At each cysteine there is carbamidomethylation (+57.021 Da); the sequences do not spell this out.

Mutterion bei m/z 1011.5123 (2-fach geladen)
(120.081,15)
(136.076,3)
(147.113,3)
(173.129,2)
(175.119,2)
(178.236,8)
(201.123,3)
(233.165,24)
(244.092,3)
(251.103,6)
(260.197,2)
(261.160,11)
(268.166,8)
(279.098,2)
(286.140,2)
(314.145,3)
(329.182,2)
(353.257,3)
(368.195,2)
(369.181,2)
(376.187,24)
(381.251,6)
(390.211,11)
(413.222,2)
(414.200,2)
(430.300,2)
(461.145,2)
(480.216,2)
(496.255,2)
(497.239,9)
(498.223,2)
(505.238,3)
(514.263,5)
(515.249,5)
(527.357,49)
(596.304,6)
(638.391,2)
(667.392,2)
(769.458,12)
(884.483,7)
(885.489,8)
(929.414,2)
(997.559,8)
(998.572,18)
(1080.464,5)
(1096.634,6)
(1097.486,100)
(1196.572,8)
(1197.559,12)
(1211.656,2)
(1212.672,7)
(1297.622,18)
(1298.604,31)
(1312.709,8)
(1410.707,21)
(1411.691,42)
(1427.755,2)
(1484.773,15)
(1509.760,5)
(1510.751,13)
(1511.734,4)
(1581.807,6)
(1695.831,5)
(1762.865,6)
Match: FIDYGNTDVLDNQPGLIK (prob. 65%); alternatively FIDYGNTDVLDNQPGLLK (prob. 35%)
The sequence fits with Ile and with Leu.
Peak assignments (top candidate): immonium F at 120.081; immonium Y at 136.076; y1 at 147.113; a2 at 233.165; y2 at 260.197; b2 at 261.160; internal-PGL at 268.166; b3 at 376.187; internal-PGLI at 381.251; y4 at 430.300; y5 at 527.357; y6-NH3 at 638.391; y7 at 769.458; y8 at 884.483; y9 at 997.559; y10 at 1096.634; y11 at 1211.656; y12 at 1312.709

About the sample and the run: The study's record names Spodoptera frugiperda and Trichoplusia ni. Sample details: strain: High Five; material: cells; extract: tryptic peptides, high pH reversed-phase prefractionated; method: MaxQuant Andromeda peak list, HCD FTMS. The digest was prepared with trypsin. Fragment peaks have been charge-reduced to 1+ wherever their charge could be determined.